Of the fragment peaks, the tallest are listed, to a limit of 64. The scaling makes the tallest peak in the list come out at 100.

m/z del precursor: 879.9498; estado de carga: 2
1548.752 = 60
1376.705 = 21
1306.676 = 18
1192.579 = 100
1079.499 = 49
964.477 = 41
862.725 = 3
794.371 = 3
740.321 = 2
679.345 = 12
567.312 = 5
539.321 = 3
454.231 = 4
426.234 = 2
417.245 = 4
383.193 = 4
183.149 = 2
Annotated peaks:
ion	m/z
y10	1192.579
y14	1548.752
y9	1079.499
y8	964.477
y12	1376.705
y5	679.345
b6	567.312
b4	383.193
b5	454.231
y3	417.245
y6	794.371
a6	539.321
a5	426.234
a2	183.149
Rank 1: PLGDAILDGIDFDIER
Posterior probability: 0.99
Mods: none
Calculated monoisotopic mass: 1757.8836 Da
Intensity explained: 93%
Bond coverage: 9 of 15
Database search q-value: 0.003
Measured neutral mass: 1757.885 Da

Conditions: Digestion: trypsin. Spectra were acquired on Q Exactive.